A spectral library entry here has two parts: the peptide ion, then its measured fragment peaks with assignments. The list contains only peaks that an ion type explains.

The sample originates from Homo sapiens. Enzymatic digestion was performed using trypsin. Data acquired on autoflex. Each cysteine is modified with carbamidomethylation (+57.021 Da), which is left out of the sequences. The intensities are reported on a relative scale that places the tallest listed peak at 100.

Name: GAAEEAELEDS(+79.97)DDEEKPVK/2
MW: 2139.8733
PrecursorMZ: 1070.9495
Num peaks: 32
343.2302 30 y3
430.1898 13 a5
440.1789 17 b5-H2O
443.2084 7 internal EAEL
458.1898 20 b5
471.3311 19 y4
511.2166 18 b6-H2O
529.2237 30 b6
600.3633 17 y5
640.2506 18 b7-H2O
658.2639 59 b7
729.4070 10 y6
771.3523 21 b8
842.3517 9 y14^2+
844.4340 23 y7
872.3976 10 a9
900.3893 14 b9
948.8951 7 b18-H3PO4^2+
971.3946 11 y16^2+
998.3935 7 y17-NH3^2+
1015.4049 9 b10
1021.9524 65 precursor-H3PO4^2+
1022.4548 100 precursor-H3PO4^2+ iso1
1061.9225 7 precursor-H2O^2+
1062.4442 8 precursor-NH3^2+
1126.4597 6 y9
1143.5085 21 y10-H3PO4
1241.4827 14 y10
1353.5242 6 y11-NH3
1370.5322 15 y11
1385.6567 7 y12-H3PO4
1483.6143 7 y12
Certainty: very strong, 99%